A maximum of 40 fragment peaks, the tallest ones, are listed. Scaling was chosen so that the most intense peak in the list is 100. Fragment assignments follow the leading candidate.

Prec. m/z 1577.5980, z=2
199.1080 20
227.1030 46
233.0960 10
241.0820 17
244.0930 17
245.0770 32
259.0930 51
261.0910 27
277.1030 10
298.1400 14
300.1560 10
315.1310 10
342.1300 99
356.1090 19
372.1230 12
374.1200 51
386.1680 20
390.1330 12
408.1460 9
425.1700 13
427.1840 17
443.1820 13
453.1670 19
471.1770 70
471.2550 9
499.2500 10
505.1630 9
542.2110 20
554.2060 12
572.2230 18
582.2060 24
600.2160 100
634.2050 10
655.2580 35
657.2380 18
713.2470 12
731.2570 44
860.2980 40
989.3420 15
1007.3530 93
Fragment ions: [(277.1030, "y2"), (408.1460, "y3"), (1007.3530, "y8"), (386.1680, "b4"), (499.2500, "b5"), (259.0930, "y2-H2O"), (390.1330, "y3-H2O"), (989.3420, "y8-H2O"), (471.2550, "a5"), (298.1400, "int(PAE)"), (315.1310, "int(AQD)"), (342.1300, "int(PED)"), (356.1090, "int(EED-H2O)"), (374.1200, "int(EED)"), (427.1840, "int(PAEE)"), (505.1630, "int(DEEM)"), (542.2110, "int(PAEED)"), (600.2160, "int(PEDEE)"), (657.2380, "int(PAEEDD)"), (731.2570, "int(PEDEEM)")]
Call: AAQDLPAEEDDEEDDEEFVPEDEEMEE
Estimated probability: 60%

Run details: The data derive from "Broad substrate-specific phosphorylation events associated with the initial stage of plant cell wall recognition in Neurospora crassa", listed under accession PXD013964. Organism: Neurospora crassa. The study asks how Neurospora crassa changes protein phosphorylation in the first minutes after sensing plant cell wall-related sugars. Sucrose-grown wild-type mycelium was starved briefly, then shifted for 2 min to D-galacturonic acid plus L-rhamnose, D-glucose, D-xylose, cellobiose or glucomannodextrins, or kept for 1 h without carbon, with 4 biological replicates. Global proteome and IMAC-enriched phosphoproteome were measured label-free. The sample: strain: FGSC 2489; genotype: wild type; medium: Vogel's salts, pre-grown on 2% sucrose; treatment: D-galacturonic acid + L-rhamnose; dose: 1 mM each; time: 2 minute; extract: IMAC phosphopeptide enrichment. The proteins underwent trypsin digestion. The instrument was Q Exactive.